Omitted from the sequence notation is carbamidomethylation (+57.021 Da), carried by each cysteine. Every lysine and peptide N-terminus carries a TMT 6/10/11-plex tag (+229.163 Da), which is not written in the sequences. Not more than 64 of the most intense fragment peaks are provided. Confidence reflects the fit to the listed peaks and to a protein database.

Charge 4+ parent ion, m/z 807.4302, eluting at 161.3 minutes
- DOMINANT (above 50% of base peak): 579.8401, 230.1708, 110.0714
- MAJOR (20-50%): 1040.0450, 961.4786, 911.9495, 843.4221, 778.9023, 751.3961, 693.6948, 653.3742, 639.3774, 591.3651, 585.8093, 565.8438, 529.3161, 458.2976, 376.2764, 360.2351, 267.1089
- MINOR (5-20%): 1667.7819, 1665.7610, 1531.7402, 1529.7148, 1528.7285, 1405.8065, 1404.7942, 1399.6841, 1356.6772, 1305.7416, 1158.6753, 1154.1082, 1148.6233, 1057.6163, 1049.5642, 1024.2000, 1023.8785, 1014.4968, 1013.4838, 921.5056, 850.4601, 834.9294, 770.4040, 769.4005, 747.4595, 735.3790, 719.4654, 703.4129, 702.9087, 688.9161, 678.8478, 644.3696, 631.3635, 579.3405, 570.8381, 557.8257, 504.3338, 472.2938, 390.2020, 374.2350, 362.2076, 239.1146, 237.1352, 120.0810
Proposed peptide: CKPVNTFVHESLADVQAVCSQK, carrying a sodium ion in place of a proton (+21.982 Da) at an undetermined site - high
Protein match: Ribonuclease pancreatic (RNASE1, P61823)
Ion assignments:
376.2764	y1
504.3338	y2
591.3651	y3
751.3961	y4
850.4601	y5
921.5056	y6
1049.5642	y7
1148.6233	y8
1356.6772	y10
678.8478	y10++
735.3790	y11++
778.9023	y12++
843.4221	y13++
911.9495	y14++
961.4786	y15++
390.2020	b1
747.4595	b2
374.2350	b2++
472.2938	b4++
1057.6163	b5
529.3161	b5++
1158.6753	b6
579.8401	b6++
1305.7416	b7
653.3742	b7++
1404.7942	b8
702.9087	b8++
1040.0450	b14++
693.6948	b14+++
769.4005	b16+++
570.8381	b6-H2O++
644.3696	b7-H2O++
362.2076	a1
719.4654	a2
237.1352	int VH
239.1146	int HE-CO
267.1089	int HE
110.0714	imm. H
120.0810	imm. F
230.1708	intact tag
703.4129	b8++ iso1
1405.8065	b8 iso1

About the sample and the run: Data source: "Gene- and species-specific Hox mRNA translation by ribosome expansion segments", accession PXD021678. The specimen is from Mus musculus. Experimental condition: strain: C3H/10T1/2; material: cell lysate; extract: 4xS1m aptamer RNA pulldown, RNase A eluate. Protease used: trypsin. Spectra from LTQ Orbitrap Elite, fragmentation method HCD.